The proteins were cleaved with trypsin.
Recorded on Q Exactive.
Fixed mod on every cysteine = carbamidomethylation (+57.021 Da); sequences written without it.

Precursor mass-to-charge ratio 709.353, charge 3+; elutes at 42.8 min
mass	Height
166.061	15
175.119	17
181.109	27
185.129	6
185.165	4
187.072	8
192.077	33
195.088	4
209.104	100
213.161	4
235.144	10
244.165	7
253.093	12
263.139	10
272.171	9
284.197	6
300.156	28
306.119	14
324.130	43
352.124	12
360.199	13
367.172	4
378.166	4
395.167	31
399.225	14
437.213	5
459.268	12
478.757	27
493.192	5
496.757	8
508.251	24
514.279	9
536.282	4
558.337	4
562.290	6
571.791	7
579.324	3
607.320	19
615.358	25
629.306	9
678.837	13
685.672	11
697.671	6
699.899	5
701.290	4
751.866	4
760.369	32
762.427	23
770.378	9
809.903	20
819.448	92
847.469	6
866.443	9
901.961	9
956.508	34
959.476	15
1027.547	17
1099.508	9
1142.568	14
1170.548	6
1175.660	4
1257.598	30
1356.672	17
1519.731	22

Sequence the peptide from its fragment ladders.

From precursor m/z 709.353 and charge 3+, the neutral mass comes to 2125.037 Da.

y series from the C-terminal end, starting value H2O + H+ (19.018):
y1 175.119: +156.101 = R
y3 360.199: +185.080 = possibly A + N, or G + Q (order not shown)
y4 459.268: +99.069 = V
y5 558.337: +99.069 = V
y6 615.358: +57.021 = G
y7 762.427: +147.069 = F
y8 819.448: +57.021 = G
y9 956.508: +137.060 = H
y10 1027.547: +71.039 = A
y11 1142.568: +115.021 = D
y12 1257.598: +115.030 = D
y13 1356.672: +99.074 = V
y14 1519.731: +163.059 = Y
Whole peptide (MH+) minus the last y ion: 606.31 = a gap, left open

Stepping through the b ions from the N-terminus, beginning from a proton (1.007):
b2 209.104: +208.097 = possibly A + H (order not shown)
b3 324.130: +115.026 = D
b4 395.167: +71.037 = A
b5 508.251: +113.084 = L/I
b6 607.320: +99.069 = V
b7 770.378: +163.058 = Y
b? 1099.508: +329.130 = a gap, left open
b? 1170.548: +71.040 = A

Combined: {208.097}DALVYVDDAHGFGVV{185.080}R. These steps give only the mass of each gap. L stands for leucine or isoleucine, which have the same mass.

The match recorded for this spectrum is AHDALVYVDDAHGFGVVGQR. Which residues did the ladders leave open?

The gap of 208.097 is AH, calculated 208.096.
The gap of 185.080 is GQ, calculated 185.080.
Total: 2125.034 Da calculated, 2125.037 Da from the precursor.

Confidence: secure, 99%
Marked peaks: [(175.119, "y1"), (181.109, "a2"), (185.129, "internal AL"), (185.165, "internal LV-CO"), (187.072, "internal DA"), (195.088, "internal HG"), (209.104, "b2"), (213.161, "internal LV"), (235.144, "internal VY-CO"), (253.093, "internal HD"), (263.139, "internal VY"), (284.197, "internal ALV"), (300.156, "internal DAL"), (306.119, "b3-H2O"), (324.130, "b3"), (360.199, "y3"), (367.172, "a4"), (378.166, "internal YVD"), (395.167, "b4"), (399.225, "internal DALV"), (437.213, "internal HDAL"), (459.268, "y4"), (478.757, "y9 2+"), (493.192, "internal YVDD"), (508.251, "b5"), (514.279, "y10 2+"), (558.337, "y5"), (571.791, "y11 2+"), (579.324, "a6"), (607.320, "b6"), (615.358, "y6"), (629.306, "y12 2+"), (678.837, "y13 2+"), (685.672, "y19 3+"), (760.369, "y14 2+"), (762.427, "y7"), (770.378, "b7"), (809.903, "y15 2+"), (819.448, "y8"), (866.443, "y16 2+"), (901.961, "y17 2+"), (956.508, "y9"), (959.476, "y18 2+"), (1027.547, "y10"), (1099.508, "b10"), (1142.568, "y11"), (1170.548, "b11"), (1257.598, "y12"), (1356.672, "y13"), (1519.731, "y14")]